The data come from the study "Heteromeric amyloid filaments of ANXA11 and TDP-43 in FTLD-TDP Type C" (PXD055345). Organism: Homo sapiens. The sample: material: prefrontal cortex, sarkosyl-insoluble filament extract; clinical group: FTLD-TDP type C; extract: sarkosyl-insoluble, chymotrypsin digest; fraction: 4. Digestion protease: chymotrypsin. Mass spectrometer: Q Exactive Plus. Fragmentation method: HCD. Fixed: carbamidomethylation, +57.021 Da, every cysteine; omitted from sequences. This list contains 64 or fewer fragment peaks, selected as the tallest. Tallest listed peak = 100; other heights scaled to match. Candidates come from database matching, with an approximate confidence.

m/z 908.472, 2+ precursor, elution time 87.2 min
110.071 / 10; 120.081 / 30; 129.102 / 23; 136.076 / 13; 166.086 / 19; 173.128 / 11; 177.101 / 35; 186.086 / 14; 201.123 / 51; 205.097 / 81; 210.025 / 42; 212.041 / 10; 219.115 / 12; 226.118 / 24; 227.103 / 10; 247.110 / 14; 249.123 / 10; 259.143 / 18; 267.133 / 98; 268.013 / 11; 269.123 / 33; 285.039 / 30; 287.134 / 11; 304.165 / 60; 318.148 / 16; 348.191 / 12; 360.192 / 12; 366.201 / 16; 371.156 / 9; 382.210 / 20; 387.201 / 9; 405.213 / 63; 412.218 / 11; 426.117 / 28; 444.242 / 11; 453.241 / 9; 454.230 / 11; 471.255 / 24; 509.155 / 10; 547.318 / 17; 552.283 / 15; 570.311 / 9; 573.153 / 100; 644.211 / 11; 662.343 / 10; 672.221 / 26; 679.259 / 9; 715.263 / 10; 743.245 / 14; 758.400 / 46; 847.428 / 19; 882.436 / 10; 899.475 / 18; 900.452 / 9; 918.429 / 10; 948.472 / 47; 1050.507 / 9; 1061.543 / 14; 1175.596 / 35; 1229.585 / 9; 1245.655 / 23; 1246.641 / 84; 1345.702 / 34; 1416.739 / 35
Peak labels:
y(12): 1246.641
y(9): 948.472
y(11): 1175.596
y(14): 1416.739
y(13): 1345.702
b(3)-18: 269.123
b(5): 471.255
b(4)-18: 382.210
y(8): 847.428
prec-18(2+): 899.475
y(5): 547.318
b(2): 186.086
b(5)-17: 454.230
b(3): 287.134
y(6): 662.343
b(5)-18: 453.241
Rank 1: NATLAVANITNADSATRL
Chance of being right: 90%
Theoretical neutral mass: 1814.9486 Da | Explained intensity: 27% | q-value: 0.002 | Source protein: Stomatin (STOM, P27105) | Residues: 128-145 | Observed mass: 1814.929 Da | Order not shown by the fragments: N1-A2, N8-I9, N11-A12, S14-L18